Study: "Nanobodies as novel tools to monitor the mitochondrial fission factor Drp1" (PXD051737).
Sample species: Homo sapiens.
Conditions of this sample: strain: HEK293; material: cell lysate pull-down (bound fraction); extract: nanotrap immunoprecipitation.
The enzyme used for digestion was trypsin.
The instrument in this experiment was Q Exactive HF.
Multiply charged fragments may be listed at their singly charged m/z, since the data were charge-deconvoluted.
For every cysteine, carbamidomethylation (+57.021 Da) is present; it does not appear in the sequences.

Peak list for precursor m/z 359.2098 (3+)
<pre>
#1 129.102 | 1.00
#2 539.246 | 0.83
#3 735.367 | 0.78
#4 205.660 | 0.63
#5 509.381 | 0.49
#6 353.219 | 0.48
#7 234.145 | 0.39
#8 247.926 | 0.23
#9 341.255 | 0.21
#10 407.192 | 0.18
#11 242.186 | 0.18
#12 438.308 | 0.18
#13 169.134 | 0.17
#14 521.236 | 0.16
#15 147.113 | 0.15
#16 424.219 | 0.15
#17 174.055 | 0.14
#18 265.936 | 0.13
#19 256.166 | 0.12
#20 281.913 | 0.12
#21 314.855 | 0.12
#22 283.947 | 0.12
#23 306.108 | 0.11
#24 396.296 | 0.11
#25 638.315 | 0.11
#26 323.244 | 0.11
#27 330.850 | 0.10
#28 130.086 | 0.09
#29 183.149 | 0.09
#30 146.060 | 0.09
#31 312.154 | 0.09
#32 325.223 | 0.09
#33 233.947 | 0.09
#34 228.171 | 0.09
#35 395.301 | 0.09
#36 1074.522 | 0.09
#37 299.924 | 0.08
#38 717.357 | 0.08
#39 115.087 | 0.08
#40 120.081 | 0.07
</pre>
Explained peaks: y1-H2O (129.102), y1-NH3 (130.086), y1 (147.113), internal KV (228.171), y2 (234.145), b2 (242.186), internal DW(+3.99) (306.108), internal PVD (312.154), b3-H2O (323.244), internal KVP (325.223), b3 (341.255), y3-NH3 (407.192), y3 (424.219), b4 (438.308), y4-H2O (521.236), y4 (539.246), y5 (638.315), y6-H2O (717.357), y6 (735.367)
Call: IKVPVDW(+3.99)SK, probability 0.90
Elemental formula: C50H82N12O14 | Error: +0.2 ppm | Bond coverage: 7 of 8 | From protein: Plastin-3 (PLS3, P13797) | Protein positions: 436-444 | Neutral mass: 1074.608 Da | Order not fixed by the main ion series: I1-K2